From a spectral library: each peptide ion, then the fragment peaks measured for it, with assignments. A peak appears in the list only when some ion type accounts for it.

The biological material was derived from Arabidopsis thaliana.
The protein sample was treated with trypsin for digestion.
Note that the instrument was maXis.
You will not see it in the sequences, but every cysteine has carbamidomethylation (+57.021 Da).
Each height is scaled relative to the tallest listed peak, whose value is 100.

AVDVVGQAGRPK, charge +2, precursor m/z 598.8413
[226.152, 4%] (y2-H2O)
[244.165, 2%] (y2)
[256.165, 2%] (internal-VVG)
[286.139, 27%] (b3)
[314.171, 6%] (internal-VDV)
[357.212, 16%] (a4)
[385.207, 21%] (b4)
[400.271, 3%] (y3)
[406.739, 3%] (y8++)
[413.238, 2%] (internal-VDVV)
[457.287, 10%] (y4)
[528.324, 16%] (y5)
[656.379, 11%] (y6)
[696.380, 8%] (y7-NH3)
[713.404, 100%] (y7)
[812.474, 59%] (y8)
[911.545, 6%] (y9)
[953.515, 7%] (b10)
[1009.546, 3%] (y10-NH3)
[1026.571, 33%] (y10)
Estimated confidence: almost certain